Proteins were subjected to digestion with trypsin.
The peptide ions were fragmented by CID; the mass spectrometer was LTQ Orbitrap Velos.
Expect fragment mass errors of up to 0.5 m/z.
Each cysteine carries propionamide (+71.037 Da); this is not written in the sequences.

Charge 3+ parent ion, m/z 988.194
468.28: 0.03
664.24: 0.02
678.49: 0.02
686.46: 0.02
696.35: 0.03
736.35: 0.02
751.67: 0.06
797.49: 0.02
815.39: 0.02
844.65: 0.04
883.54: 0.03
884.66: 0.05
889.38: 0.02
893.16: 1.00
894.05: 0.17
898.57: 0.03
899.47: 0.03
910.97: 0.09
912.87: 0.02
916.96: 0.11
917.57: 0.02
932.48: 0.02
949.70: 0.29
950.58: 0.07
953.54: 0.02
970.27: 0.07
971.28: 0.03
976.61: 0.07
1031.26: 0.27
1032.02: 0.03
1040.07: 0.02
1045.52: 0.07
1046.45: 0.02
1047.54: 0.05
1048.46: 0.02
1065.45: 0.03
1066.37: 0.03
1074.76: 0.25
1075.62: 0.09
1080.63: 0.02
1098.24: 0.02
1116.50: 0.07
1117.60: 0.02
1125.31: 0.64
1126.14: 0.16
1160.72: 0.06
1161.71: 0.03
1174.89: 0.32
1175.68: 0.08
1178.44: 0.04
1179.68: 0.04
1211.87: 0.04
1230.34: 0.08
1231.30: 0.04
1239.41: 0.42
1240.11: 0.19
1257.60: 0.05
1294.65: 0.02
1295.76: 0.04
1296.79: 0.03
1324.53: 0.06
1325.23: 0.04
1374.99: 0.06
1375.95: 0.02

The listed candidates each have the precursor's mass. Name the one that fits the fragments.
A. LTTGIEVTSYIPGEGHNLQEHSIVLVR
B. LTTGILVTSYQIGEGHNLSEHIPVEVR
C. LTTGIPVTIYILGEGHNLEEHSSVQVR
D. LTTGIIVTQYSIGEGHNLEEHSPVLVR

The answer is LTTGIEVTSYIPGEGHNLQEHSIVLVR, option A.

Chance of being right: 99%
Fragment assignments: 686.46 is y6 | 696.35 is b7-H2O | 797.49 is b8-H2O | 815.39 is b8 | 844.65 is y15++ | 893.16 is y16++ | 910.97 is y25-H2O+++ | 916.96 is y25+++ | 949.70 is y17++ | 1031.26 is y18++ | 1047.54 is b10-H2O | 1048.46 is b10-H2O 13C | 1065.45 is b10 | 1074.76 is y19++ | 1080.63 is y9 | 1125.31 is y20++ | 1174.89 is y21++ | 1239.41 is y22++ or b23++ | 1295.76 is y23++